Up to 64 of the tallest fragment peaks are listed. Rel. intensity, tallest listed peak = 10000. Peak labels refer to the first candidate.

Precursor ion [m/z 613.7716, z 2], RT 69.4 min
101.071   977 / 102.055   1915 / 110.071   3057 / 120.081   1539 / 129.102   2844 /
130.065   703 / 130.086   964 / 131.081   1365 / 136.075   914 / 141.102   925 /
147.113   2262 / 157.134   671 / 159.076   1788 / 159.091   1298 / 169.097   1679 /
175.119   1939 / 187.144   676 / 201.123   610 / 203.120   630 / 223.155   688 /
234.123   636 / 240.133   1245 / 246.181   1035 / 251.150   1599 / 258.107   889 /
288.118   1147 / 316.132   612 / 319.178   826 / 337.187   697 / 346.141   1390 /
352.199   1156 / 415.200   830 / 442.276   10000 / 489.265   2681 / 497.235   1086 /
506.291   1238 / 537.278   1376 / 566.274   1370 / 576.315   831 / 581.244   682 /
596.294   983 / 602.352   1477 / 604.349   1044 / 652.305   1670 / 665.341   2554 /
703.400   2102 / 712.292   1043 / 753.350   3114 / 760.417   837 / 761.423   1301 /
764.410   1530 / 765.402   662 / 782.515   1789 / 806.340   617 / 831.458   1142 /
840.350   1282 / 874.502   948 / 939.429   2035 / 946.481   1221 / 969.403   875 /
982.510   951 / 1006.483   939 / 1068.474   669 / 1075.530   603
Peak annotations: 175.12 [y1 +R], 712.29 [y5], 840.35 [y6 +Q], 240.13 [b3-H2O], 497.24 [b5-H2O], 101.07 [immonium Q], 102.06 [immonium E]
Peptide: GSLEQMMM[Oxidation]QR
Match probability: 40%
Other candidates: GSLEQMM[Oxidation]MQR - 40%; GSLEQM[Oxidation]MMQR - 5%
Localization is not certain.
Likely also present: IHPM[Oxidation]AVVEDGATIGEGVK, 3+, precursor 613.65. Ions: 147.11 [y1], 246.18 [y2], 251.15 [b2], 489.27 [y5], 566.27 [b5], 602.35 [y6], 665.34 [b6], 703.40 [y7], 764.41 [b7], 831.46 [y9], 946.48 [y10], 1075.53 [y11]

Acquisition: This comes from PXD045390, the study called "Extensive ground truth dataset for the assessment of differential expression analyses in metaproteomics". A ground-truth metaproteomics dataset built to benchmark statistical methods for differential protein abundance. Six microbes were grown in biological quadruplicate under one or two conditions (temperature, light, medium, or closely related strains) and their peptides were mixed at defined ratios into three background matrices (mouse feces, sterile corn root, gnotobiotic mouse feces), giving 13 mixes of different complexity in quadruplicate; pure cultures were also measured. enzyme=trypsin. Spectra from Orbitrap Exploris 480, fragmentation method HCD.